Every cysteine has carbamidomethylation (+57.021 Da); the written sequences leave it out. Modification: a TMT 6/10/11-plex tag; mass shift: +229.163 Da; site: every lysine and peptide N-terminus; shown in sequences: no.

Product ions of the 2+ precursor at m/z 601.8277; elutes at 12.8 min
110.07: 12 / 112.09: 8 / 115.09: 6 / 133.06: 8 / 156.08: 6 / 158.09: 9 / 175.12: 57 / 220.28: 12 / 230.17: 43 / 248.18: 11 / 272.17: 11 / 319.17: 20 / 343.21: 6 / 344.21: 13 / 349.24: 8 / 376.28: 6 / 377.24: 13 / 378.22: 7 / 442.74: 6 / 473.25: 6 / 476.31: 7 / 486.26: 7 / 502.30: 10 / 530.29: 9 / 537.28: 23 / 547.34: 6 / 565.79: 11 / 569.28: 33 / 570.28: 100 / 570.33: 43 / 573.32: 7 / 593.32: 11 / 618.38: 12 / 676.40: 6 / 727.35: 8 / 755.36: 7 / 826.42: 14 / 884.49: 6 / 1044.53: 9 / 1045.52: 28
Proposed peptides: {"FVAAHESGR": "very strong"}
Chemical formula: C50[13C]4H84N15[15N]O15
Mass error: +0.2 ppm
Intensity explained: 40%
Cleavages seen: 8 of 8
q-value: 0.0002
Measured neutral mass: 1201.641 Da
Order not shown by the fragments: none
Labelled peaks: 110.07 [imm. H], 112.09 [imm. R-17], 158.09 [y1-17], 175.12 [y1], 230.17 [tag ion], 319.17 [y3], 349.24 [a1], 377.24 [b1], 378.22 [b5^2], 442.74 [b6^2], 476.31 [b2], 486.26 [b7^2], 547.34 [b3], 593.32 [p-17^2], 618.38 [b4], 727.35 [y7], 826.42 [y8], 884.49 [b6]

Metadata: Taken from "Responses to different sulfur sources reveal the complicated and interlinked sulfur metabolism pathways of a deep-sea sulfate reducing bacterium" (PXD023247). The sample comes from Oceanidesulfovibrio marinus. Sample details: run type: fraction series; strain: CS1; material: cells. enzyme=trypsin. Acquisition: HCD on Q Exactive Plus.